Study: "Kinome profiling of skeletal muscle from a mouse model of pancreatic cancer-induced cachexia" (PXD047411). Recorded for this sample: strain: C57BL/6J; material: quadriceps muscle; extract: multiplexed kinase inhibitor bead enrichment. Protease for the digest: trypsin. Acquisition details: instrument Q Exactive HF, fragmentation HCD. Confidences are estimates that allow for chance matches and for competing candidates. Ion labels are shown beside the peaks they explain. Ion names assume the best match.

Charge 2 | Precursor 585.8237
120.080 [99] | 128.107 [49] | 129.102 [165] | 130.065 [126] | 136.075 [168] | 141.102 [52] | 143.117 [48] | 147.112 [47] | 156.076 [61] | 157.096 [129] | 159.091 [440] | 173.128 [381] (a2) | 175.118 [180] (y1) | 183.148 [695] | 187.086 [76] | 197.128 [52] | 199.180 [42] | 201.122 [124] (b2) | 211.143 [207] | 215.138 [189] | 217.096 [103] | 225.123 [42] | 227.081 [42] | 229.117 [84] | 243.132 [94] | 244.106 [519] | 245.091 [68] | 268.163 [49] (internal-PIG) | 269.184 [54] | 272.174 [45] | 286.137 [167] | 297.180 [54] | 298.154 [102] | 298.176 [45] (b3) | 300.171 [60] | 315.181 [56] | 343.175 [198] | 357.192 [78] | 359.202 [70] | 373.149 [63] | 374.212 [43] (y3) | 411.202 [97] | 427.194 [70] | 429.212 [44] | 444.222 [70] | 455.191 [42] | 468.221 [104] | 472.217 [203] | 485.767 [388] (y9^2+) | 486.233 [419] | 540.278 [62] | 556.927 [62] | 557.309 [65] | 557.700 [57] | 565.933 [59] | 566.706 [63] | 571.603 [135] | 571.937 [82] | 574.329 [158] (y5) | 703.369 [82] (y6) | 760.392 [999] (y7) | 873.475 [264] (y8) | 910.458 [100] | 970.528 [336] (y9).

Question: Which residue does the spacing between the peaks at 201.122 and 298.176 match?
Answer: The interval measures 97.054 and matches proline (P), residue mass 97.053.

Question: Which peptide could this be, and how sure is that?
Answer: SLPIGESLAQR
Match probability: 99%

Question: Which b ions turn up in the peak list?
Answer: b2 and b3.